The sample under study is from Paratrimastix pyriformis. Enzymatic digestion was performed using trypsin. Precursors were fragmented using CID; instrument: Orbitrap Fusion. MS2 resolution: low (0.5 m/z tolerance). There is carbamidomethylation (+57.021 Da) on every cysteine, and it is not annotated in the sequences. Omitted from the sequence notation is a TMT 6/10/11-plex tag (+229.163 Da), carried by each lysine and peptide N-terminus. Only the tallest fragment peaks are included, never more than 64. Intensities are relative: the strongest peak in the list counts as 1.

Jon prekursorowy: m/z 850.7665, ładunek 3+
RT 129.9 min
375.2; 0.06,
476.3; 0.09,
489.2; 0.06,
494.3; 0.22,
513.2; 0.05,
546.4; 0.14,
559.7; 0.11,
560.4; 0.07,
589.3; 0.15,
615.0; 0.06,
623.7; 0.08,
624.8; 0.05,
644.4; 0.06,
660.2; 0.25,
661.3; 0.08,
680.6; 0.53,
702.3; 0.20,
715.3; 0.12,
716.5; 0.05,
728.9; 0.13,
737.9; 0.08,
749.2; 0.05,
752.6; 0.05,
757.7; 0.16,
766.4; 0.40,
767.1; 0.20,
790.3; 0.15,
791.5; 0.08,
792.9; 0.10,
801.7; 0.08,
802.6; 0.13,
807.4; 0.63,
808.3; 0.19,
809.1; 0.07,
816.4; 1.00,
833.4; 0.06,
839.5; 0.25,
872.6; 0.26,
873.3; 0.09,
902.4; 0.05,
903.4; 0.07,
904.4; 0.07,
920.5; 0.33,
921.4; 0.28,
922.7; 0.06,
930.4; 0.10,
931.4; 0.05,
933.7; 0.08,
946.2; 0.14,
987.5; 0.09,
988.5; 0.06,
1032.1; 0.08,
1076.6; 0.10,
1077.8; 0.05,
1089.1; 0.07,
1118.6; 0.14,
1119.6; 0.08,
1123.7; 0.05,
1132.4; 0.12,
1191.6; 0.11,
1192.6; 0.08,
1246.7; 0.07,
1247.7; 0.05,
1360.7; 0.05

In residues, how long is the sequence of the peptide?
A total of 22 residues.

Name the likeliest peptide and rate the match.
AVEDATNGMQLDGVIFNGNSLR (very high, 99%)

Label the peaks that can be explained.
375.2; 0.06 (y3),
476.3; 0.09 (none),
489.2; 0.06 (y4),
494.3; 0.22 (b8^2),
513.2; 0.05 (none),
546.4; 0.14 (y5),
559.7; 0.11 (none),
560.4; 0.07 (none),
589.3; 0.15 (none),
615.0; 0.06 (none),
623.7; 0.08 (none),
624.8; 0.05 (none),
644.4; 0.06 (b4),
660.2; 0.25 (y6),
661.3; 0.08 (y6 iso1),
680.6; 0.53 (b11^2),
702.3; 0.20 (none),
715.3; 0.12 (b5),
716.5; 0.05 (b5 iso1),
728.9; 0.13 (b12-H2O^2),
737.9; 0.08 (b12^2),
749.2; 0.05 (none),
752.6; 0.05 (none),
757.7; 0.16 (none),
766.4; 0.40 (b13^2),
767.1; 0.20 (none),
790.3; 0.15 (y7-NH3),
791.5; 0.08 (y7-NH3 iso1),
792.9; 0.10 (none),
801.7; 0.08 (none),
802.6; 0.13 (none),
807.4; 0.63 (y7),
808.3; 0.19 (y7 iso1),
809.1; 0.07 (none),
816.4; 1.00 (b6),
833.4; 0.06 (none),
839.5; 0.25 (none),
872.6; 0.26 (b15^2),
873.3; 0.09 (none),
902.4; 0.05 (none),
903.4; 0.07 (y8-NH3),
904.4; 0.07 (none),
920.5; 0.33 (y8),
921.4; 0.28 (none),
922.7; 0.06 (none),
930.4; 0.10 (b7),
931.4; 0.05 (b7 iso1),
933.7; 0.08 (none),
946.2; 0.14 (b16^2),
987.5; 0.09 (b8),
988.5; 0.06 (b8 iso1),
1032.1; 0.08 (none),
1076.6; 0.10 (y10),
1077.8; 0.05 (none),
1089.1; 0.07 (none),
1118.6; 0.14 (b9),
1119.6; 0.08 (b9 iso1),
1123.7; 0.05 (none),
1132.4; 0.12 (b20^2),
1191.6; 0.11 (y11),
1192.6; 0.08 (y11 iso1),
1246.7; 0.07 (b10),
1247.7; 0.05 (b10 iso1),
1360.7; 0.05 (none)

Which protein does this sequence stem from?
Splicing factor U2AF 50 kDa subunit (PAPYR_10408, A0ABQ8UD87), residues 294 to 315.

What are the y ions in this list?
y3, y4, y5, y6, y7, y8, y10 and y11.

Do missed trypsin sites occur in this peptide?
The peptide contains none.

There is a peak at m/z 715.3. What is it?
The ion b5 gives the peak at m/z 715.3; it corresponds to the first 5 residues (AVEDA), charge 1+.